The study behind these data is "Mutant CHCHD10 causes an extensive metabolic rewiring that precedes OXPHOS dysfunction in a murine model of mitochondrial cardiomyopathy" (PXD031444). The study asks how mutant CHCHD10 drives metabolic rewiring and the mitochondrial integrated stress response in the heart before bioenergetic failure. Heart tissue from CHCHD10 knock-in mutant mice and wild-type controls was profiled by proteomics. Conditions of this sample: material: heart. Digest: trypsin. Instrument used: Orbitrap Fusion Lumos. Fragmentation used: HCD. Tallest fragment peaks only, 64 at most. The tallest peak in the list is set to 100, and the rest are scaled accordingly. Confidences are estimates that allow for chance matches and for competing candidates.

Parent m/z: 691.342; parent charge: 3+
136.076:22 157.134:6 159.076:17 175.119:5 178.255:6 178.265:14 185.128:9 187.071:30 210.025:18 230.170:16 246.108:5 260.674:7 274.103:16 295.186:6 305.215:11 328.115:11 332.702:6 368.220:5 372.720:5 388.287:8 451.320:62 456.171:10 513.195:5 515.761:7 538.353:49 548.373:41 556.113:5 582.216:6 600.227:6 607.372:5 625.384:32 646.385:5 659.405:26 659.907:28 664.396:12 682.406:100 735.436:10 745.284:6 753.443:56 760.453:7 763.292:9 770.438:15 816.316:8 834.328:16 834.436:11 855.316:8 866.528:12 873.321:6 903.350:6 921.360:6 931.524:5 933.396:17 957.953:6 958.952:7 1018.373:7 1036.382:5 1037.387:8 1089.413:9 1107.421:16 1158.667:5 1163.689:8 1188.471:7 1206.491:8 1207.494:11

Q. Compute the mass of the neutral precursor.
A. Computed: 2071.004 Da. Method: (m/z − 1.00728) × 3.

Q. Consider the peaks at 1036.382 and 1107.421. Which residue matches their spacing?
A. Gap 71.039: alanine (A), residue mass 71.037.

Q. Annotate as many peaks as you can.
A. 136.076 -> imm. Y | 157.134 -> int. IA-CO | 159.076 -> a2 | 185.128 -> int. IA | 187.071 -> b2 | 246.108 -> a3 | 260.674 -> y2-H2O++ | 274.103 -> b3 | 305.215 -> whole tag | 328.115 -> int. PDD | 332.702 -> y4-H2O++ | 368.220 -> y5-H2O++ | 451.320 -> y1 | 456.171 -> int. PDDQ | 513.195 -> int. PDDQG | 538.353 -> y2 | 600.227 -> int. PDDQGS | 607.372 -> y3-H2O | 625.384 -> y3 | 664.396 -> y4-H2O | 682.406 -> y4 | 735.436 -> y5-H2O | 753.443 -> y5 | 855.316 -> b9-H2O | 866.528 -> y6 | 873.321 -> b9 | 1018.373 -> b10-H2O | 1036.382 -> b10 | 1089.413 -> b11-H2O | 1107.421 -> b11 | 1188.471 -> b12-H2O | 1206.491 -> b12 | 1207.494 -> b12 isotope

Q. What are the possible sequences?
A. DASPDDQGSYAVIAGSSK[TMTpro] - firm

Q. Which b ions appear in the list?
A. b2, b3, b9, b10, b11 and b12.

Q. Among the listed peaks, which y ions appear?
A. y1, y2, y3, y4, y5 and y6.